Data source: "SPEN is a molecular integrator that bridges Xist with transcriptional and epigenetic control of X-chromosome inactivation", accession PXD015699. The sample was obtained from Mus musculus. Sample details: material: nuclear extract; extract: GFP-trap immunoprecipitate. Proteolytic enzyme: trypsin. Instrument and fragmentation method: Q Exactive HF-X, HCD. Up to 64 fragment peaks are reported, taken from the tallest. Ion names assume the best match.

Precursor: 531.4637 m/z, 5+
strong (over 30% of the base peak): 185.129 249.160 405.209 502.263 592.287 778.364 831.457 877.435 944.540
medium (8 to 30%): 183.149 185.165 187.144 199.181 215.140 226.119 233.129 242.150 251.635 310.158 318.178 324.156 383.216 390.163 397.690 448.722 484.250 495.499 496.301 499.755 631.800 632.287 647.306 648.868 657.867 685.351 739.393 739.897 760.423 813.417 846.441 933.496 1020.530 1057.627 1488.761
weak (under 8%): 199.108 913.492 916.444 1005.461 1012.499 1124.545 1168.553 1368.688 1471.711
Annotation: 318.18 = y3 +GNK | 405.21 = y4 +S | 397.69 = y7(2+) +YEP | 502.26 = b4 | 251.64 = b4(2+) | 631.80 = b10(2+) | 1488.76 = b12 +LL | 813.42 = b13(2+) +H | 1168.55 = b19(2+) | 1124.55 = y19-NH3(2+) | 484.25 = b4-H2O | 1471.71 = b12-NH3
Assignment: KEMITMLHYDLLHHPYEPSGNK
ID confidence: high
Competing matches: none found
Chemical formula: C119H181N31O34S2
Calculated monoisotopic mass: 2652.2829 Da
Precursor error: -0.3 ppm
Order not fixed by the main ion series: K1-I4, T5-D10, H14-P15, Y16-P18, G20-K22